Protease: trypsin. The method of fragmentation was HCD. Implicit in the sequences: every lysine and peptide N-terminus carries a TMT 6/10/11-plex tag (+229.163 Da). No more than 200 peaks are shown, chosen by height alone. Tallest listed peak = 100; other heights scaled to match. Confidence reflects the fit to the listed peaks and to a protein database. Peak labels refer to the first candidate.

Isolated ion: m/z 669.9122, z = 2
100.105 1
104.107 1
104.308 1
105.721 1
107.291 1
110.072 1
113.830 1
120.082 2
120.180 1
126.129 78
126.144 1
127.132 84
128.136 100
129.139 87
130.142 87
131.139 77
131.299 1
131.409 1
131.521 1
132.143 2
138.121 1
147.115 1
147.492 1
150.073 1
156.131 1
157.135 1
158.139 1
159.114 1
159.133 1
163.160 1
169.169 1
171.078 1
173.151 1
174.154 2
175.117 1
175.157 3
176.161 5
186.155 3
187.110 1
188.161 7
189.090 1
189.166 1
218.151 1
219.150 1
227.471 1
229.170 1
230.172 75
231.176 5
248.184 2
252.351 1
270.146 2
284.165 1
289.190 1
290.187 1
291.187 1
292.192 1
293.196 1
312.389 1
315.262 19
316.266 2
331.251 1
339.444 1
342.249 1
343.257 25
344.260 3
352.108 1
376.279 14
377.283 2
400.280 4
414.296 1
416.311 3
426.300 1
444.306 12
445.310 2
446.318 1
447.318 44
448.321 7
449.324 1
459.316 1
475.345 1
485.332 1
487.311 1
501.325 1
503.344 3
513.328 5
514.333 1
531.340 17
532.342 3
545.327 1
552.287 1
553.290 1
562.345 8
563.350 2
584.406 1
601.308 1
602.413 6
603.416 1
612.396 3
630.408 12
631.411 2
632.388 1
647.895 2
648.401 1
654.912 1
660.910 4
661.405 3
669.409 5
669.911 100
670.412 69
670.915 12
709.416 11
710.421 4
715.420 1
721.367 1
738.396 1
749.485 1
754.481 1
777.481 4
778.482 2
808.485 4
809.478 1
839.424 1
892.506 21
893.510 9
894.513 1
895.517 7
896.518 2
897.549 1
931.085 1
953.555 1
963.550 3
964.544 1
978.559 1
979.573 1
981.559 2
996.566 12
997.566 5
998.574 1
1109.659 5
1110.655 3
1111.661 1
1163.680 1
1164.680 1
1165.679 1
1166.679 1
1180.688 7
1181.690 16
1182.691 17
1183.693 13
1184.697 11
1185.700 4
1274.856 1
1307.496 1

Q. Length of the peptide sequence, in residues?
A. The peptide has 8 residues.

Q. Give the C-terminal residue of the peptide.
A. Lysine, symbol K.

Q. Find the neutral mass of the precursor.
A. With 1.00728 as the proton mass, (m/z − 1.00728) × 2 = 1337.810 Da.

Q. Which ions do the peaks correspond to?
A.
- 120.08: imm F
- 126.13: reporter ion
- 127.13: reporter ion
- 128.14: reporter ion
- 129.14: reporter ion
- 130.14: reporter ion
- 131.14: reporter ion
- 159.11: internal SV-CO
- 171.08: internal TS-H2O
- 187.11: internal SV
- 189.09: internal TS
- 230.17: intact tag
- 231.18: intact tag M+1
- 315.26: a_1
- 316.27: a_1 M+1
- 343.26: b_1
- 344.26: b_1 M+1
- 376.28: y_1
- 377.28: y_1 M+1
- 416.31: a_2
- 426.30: b_2-H2O
- 444.31: b_2
- 445.31: b_2 M+1
- 447.32: y_2
- 448.32: y_2 M+1
- 449.32: y_2 M+2
- 503.34: a_3
- 513.33: b_3-H2O
- 514.33: b_3-H2O M+1
- 531.34: b_3
- 532.34: b_3 M+1
- 562.35: y_3
- 563.35: y_3 M+1
- 602.41: a_4
- 603.42: a_4 M+1
- 612.40: b_4-H2O
- 630.41: b_4
- 631.41: b_4 M+1
- 660.91: parent-H2O^2
- 661.41: parent-H2O^2 M+1
- 669.91: parent^2
- 670.41: parent^2 M+1
- 670.92: parent^2 M+2
- 709.42: y_4
- 710.42: y_4 M+1
- 749.49: a_5
- 777.48: b_5
- 778.48: b_5 M+1
- 808.49: y_5
- 892.51: b_6
- 893.51: b_6 M+1
- 894.51: b_6 M+2
- 895.52: y_6
- 896.52: y_6 M+1
- 963.55: b_7
- 978.56: y_7-H2O
- 996.57: y_7
- 997.57: y_7 M+1
- 998.57: y_7 M+2

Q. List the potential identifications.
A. LTSVFDAK
Confidence: 99%

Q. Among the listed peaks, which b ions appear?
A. b1, b2, b3, b4, b5, b6 and b7.